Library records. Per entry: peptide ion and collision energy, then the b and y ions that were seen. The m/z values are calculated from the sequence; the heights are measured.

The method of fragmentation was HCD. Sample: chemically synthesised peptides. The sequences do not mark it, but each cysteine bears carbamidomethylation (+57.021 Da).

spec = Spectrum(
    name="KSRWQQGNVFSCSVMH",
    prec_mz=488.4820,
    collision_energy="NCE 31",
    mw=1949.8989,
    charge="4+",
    peakList=[(493.252, 100, "b8++"), (542.786, 99, "b9++"), (156.077, 92, "y1+"), (720.280, 41, "y6+"), (287.117, 38, "y2+"), (473.218, 29, "y4+"), (633.248, 18, "y5+"), (386.186, 10, "y3+"), (616.320, 9, "b10++"), (317.128, 7, "y5++"), (436.230, 7, "b7++"), (434.178, 5, "y7++"), (440.227, 5, "b11+++"), (360.644, 4, "y6++"), (659.836, 4, "b11++"), (686.373, 4, "b5+"), (985.496, 4, "b8+"), (407.720, 3, "b6++"), (411.216, 2, "b10+++"), (814.432, 2, "b6+"), (867.349, 2, "y7+"), (871.453, 2, "b7+")]
)

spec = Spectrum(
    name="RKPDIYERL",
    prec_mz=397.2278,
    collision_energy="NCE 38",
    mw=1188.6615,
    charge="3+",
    peakList=[(580.309, 100, "y4+"), (497.283, 77, "b4+"), (417.246, 37, "y3+"), (285.203, 31, "b2+"), (288.203, 22, "y2+"), (249.145, 21, "b4++"), (693.393, 16, "y5+"), (132.102, 10, "y1+"), (808.420, 6, "y6+"), (209.126, 2, "y3++"), (610.367, 2, "b5+"), (905.473, 2, "y7+")]
)

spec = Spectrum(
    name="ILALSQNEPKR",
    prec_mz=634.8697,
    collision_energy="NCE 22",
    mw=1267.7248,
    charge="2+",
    peakList=[(521.786, 100, "y9++"), (858.443, 66, "y7+"), (1042.564, 54, "y9+"), (298.213, 46, "b3+"), (227.175, 41, "b2+"), (578.328, 37, "y10++"), (400.267, 28, "y3+"), (971.527, 21, "y8+"), (486.267, 18, "y8++"), (771.411, 18, "y6+"), (175.119, 15, "y1+"), (643.352, 14, "y5+"), (869.473, 13, "b8+"), (411.297, 12, "b4+"), (429.725, 4, "y7++"), (529.309, 4, "y4+"), (1094.620, 4, "b10+"), (740.430, 3, "b7+"), (498.329, 2, "b5+")]
)

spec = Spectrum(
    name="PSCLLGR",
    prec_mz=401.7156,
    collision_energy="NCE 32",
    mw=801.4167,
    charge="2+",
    peakList=[(705.371, 100, "y6+"), (618.339, 40, "y5+"), (458.309, 16, "y4+"), (345.224, 15, "y3+"), (175.119, 10, "y1+"), (185.092, 10, "b2+"), (232.140, 7, "y2+"), (345.123, 4, "b3+"), (458.207, 1, "b4+")]
)